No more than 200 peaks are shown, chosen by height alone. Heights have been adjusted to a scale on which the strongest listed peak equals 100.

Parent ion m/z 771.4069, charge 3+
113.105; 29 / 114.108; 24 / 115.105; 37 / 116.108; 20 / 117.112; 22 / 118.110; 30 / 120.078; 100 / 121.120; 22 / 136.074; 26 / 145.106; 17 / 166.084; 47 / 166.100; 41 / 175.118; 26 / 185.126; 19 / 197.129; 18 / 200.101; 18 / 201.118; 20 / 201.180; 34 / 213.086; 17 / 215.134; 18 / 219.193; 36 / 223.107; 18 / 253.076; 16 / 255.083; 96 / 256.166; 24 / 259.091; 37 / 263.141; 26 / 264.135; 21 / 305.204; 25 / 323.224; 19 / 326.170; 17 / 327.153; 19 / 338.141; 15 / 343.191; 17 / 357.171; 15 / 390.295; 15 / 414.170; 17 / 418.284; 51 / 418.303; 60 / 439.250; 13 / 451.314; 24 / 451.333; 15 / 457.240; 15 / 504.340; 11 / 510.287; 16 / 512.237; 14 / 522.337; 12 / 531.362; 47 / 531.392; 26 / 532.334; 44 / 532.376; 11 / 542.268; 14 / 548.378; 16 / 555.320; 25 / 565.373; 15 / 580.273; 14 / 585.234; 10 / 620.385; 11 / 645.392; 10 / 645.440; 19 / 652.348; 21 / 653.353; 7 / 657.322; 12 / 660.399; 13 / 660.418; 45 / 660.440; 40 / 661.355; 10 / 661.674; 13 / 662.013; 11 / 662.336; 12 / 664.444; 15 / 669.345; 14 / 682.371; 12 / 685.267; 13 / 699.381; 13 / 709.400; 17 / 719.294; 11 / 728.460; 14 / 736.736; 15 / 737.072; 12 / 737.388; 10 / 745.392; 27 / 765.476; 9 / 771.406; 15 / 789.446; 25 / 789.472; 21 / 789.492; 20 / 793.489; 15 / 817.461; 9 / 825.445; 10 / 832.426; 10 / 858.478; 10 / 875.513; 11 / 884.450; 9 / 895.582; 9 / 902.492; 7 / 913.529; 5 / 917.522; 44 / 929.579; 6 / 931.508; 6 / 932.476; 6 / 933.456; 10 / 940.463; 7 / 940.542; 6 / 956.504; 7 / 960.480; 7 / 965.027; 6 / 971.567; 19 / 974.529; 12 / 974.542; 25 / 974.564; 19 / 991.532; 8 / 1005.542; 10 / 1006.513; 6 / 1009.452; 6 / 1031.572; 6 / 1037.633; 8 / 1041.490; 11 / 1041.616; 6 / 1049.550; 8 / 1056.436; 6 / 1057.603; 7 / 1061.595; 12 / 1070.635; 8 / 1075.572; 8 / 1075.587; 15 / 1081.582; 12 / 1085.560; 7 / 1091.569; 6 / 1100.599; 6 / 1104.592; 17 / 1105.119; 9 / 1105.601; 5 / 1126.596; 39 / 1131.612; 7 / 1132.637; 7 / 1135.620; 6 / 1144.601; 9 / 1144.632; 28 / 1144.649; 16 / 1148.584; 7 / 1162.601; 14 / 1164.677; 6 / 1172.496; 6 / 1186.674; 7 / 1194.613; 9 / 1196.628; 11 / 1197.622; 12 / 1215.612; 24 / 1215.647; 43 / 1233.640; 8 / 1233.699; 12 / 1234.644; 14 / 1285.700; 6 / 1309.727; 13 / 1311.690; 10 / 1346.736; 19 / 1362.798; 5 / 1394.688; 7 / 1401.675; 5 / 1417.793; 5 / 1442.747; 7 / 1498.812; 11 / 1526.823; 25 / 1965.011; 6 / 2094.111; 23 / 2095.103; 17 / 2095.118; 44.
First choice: [iTRAQ8plex]-LIEEQGTSALAAALAQMSGF
Confidence: 90%
Next best: none close
Modifications: an iTRAQ 8-plex tag on the N-terminus; Molecular formula: C94[13C]7H166N25[15N]O33S; Calculated monoisotopic mass: 2311.2037 Da; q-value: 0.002; Cleavage: one end was not made by the enzyme; Order not fixed by the main ion series: I2-E3, A12-S18
Assigned peaks:
| m/z | ion |
|---|---|
| 166.084 | y1 |
| 223.107 | y2 |
| 418.303 | b1 |
| 660.418 | b3 |
| 789.472 | b4 |
| 917.522 | b5 |
| 974.542 | b6 |
| 1075.587 | b7 |
| 1162.601 | b8 |
| 1233.640 | b9 |
| 1346.736 | b10 |
| 1417.793 | b11 |
| 1144.632 | b8-H2O |
| 1215.647 | b9-H2O |
| 390.295 | a1 |
| 771.406 | prec 3+ |
| 113.105 | tag reporter |
| 114.108 | tag reporter |
| 115.105 | tag reporter |
| 116.108 | tag reporter |
| 117.112 | tag reporter |
| 118.110 | tag reporter |
| 121.120 | tag reporter |

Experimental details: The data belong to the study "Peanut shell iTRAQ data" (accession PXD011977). Taxonomy: Arachis hypogaea. Proteins were subjected to digestion with trypsin. Acquired on TripleTOF 5600.